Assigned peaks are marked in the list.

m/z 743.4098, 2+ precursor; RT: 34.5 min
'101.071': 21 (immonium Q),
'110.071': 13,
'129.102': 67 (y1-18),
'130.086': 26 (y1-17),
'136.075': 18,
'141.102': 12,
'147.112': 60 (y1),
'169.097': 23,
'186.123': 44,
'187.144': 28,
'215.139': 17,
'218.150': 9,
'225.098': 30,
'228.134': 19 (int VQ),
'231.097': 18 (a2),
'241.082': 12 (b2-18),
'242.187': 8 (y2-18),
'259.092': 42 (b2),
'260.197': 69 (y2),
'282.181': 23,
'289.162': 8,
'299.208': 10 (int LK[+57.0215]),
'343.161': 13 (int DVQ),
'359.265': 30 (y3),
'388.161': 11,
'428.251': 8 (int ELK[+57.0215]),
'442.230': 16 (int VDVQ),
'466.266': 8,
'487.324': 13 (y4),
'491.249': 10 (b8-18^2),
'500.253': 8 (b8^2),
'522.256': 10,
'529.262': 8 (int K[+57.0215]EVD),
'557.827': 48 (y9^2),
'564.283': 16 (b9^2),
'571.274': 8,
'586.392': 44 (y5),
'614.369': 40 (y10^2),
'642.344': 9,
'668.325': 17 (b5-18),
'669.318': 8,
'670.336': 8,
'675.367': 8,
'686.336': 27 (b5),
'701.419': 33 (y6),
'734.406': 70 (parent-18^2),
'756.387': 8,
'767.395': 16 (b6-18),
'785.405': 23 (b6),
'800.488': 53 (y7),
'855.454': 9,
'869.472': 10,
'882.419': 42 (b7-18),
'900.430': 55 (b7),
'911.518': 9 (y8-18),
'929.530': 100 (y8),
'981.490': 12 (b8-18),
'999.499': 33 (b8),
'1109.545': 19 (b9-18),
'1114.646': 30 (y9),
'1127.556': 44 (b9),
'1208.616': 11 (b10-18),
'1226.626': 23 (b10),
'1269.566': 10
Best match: EELK[+57.0215]EVDVQVLK
Reliability: 0.90
Competing matches: none found
Modified residues: carbamidomethylation on K4
Chemical formula: C65H112N16O23
Share of listed intensity explained: 79%
Residues whose order the peaks leave open: none

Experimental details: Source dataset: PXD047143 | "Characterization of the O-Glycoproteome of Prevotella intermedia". The sample derives from Prevotella intermedia ATCC 25611 = DSM 20706. Recorded for this sample: strain: ATCC 25611. Peptides were generated by digestion with trypsin. The mass spectrometer was Orbitrap Fusion Lumos.